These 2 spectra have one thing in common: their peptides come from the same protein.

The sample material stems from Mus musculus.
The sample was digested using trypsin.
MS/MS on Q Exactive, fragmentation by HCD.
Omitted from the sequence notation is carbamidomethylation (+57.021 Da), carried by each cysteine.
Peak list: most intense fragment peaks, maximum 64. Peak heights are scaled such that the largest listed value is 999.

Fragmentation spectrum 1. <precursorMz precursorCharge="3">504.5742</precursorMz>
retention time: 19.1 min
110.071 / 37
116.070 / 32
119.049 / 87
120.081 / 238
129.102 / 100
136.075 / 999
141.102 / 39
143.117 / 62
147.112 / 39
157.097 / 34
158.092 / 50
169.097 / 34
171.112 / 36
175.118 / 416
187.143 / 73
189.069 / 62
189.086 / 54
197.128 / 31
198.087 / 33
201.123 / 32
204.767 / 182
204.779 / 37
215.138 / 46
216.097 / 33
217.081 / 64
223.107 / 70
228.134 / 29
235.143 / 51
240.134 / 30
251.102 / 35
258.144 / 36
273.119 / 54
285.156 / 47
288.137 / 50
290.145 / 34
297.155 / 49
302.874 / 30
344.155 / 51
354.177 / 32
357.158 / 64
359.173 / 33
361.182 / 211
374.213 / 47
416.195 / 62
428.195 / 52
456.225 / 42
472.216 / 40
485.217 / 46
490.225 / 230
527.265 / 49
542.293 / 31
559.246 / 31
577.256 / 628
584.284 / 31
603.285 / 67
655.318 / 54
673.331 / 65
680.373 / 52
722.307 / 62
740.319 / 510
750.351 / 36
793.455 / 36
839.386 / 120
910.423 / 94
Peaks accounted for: 175.118 y1+ +R, 290.145 y2+ +D, 361.182 y3+ +A, 490.225 y4+ +E, 577.256 y5+ +S, 740.319 y6+ +Y, 839.386 y7+ +V, 910.423 y8+ +A, 189.069 b2+ +MG, 288.137 b3+ +V, 416.195 b4+ +Q, 673.331 b7+ +SVA, 158.092 y1-NH3+, 273.119 y2-NH3+, 344.155 y3-NH3+, 472.216 y4-H2O+, 559.246 y5-H2O+, 722.307 y6-H2O+, 485.217 b5-H2O+, 584.284 b6-H2O+, 655.318 b7-H2O+, 129.102 internal GV-CO, 143.117 internal VA-CO, 157.097 internal GV, 171.112 internal VA, 189.086 internal SE-CO, 198.087 internal QS-H2O, 216.097 internal QS, 217.081 internal SE, 223.107 internal YS-CO, 228.134 internal VQ, 240.134 internal SVA-H2O, 251.102 internal YS, 258.144 internal SVA, 285.156 internal GVQ, 136.075 imm(Y)
Suggested sequence: MGVQSVAVYSEADR (0.99)

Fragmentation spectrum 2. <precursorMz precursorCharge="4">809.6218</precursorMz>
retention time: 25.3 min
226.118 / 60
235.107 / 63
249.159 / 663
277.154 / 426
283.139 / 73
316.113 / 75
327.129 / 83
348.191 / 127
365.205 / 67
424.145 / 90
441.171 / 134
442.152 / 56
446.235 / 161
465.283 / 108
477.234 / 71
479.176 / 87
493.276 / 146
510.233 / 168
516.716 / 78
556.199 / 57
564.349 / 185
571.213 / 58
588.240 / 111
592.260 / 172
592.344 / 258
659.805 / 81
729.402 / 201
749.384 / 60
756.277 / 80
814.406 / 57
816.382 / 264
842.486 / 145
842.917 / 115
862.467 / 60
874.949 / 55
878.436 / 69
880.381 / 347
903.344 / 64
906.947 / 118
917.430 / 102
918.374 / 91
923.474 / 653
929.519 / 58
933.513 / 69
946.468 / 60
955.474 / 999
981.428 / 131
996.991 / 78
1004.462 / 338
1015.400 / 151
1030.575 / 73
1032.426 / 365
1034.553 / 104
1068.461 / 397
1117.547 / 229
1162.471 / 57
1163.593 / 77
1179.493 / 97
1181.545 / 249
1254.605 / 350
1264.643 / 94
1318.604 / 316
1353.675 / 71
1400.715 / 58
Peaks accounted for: 510.233 y4+, 880.381 y8+, 981.428 y9+ +T, 1068.461 y10+ +S, 1181.545 y11+ +L, 1318.604 y12+ +H, 659.805 y12++, 814.406 y15++ +PLV, 842.917 y16++ +G, 878.436 y17++ +A, 906.947 y18++ +G, 955.474 y19++ +P, 277.154 b2+ +IY, 348.191 b3+ +A, 477.234 b4+ +E, 592.260 b5+ +D, 918.374 b8+ +PDN, 1032.426 b9+ +N, 1179.493 b10+ +F, 446.235 y4-CH4SO+, 816.382 y8-CH4SO+, 917.430 y9-CH4SO+, 1004.462 y10-CH4SO+, 1117.547 y11-CH4SO+, 1254.605 y12-CH4SO+, 1353.675 y13-CH4SO+, 874.949 y18-CH4SO++, 923.474 y19-CH4SO++, 946.468 y19-H2O++, 1015.400 b9-NH3+, 1162.471 b10-NH3+, 249.159 a2+, 226.118 internal PGA, 235.107 internal YA, 283.139 internal PGAG, 316.113 internal AED, 327.129 internal PDN, 441.171 internal PDNN, 479.176 internal YAED, 493.276 internal PGAGPL, 588.240 internal PDNNF
Suggested sequence: IYAEDPDNNFM(+15.99)PGAGPLVHLSTPSADM(+15.99)STR (0.99)

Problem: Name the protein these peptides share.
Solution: Methylcrotonoyl-CoA carboxylase subunit alpha, mitochondrial (Mccc1, Q99MR8).

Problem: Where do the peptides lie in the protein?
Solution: MGVQSVAVYSEADR (67-80), IYAEDPDNNFMPGAGPLVHLSTPSADMSTR (382-411).

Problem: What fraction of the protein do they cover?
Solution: The protein has 717 residues and they cover 44 of them (6%).